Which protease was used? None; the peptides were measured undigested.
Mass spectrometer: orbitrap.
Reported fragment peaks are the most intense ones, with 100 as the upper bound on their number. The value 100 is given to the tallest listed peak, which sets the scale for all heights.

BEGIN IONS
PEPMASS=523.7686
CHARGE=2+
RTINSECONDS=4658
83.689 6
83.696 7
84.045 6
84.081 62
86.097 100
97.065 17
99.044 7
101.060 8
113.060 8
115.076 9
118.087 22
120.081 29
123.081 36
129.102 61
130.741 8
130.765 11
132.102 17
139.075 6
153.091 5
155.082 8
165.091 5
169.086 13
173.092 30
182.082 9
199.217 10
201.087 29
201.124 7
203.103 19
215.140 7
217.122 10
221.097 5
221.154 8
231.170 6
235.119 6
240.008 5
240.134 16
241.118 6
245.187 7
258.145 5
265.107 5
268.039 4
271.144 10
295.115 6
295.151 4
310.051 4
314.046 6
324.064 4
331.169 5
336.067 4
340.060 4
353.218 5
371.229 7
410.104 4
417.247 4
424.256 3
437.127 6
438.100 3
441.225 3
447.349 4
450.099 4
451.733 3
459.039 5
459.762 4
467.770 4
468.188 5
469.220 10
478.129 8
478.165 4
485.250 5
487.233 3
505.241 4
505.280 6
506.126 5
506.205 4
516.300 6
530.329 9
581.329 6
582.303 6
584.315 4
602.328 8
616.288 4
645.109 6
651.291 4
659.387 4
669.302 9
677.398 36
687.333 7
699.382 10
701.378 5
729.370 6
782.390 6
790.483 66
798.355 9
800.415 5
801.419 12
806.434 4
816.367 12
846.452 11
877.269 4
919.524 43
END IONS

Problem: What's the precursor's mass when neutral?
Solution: Result 1045.523 Da; calc: (m/z − 1.00728) × 2.

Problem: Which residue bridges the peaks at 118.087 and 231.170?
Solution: Peak-to-peak difference 113.083; matches leucine or isoleucine (L/I), residue mass 113.084.

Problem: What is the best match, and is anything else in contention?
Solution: AEFPHSFLV
Confidence in the match: confident, 99%

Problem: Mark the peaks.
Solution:
84.05  imm. E-H2O
86.10  imm. L/I
118.09  y1
120.08  imm. F
173.09  a2
201.09  b2
231.17  y2
469.22  internal FPHS
485.25  internal HSFL
582.30  internal PHSFL
584.32  y5-H2O
602.33  y5
651.29  b6-H2O
669.30  b6
699.38  y6
798.36  b7-H2O
816.37  b7
846.45  y7

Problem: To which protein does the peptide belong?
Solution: FYVE, RhoGEF and PH domain-containing protein 2 (FGD2, Q7Z6J4), residues 381 to 389.

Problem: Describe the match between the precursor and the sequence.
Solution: The calculated value is m/z 523.7689, and the resulting error is -0.6 ppm.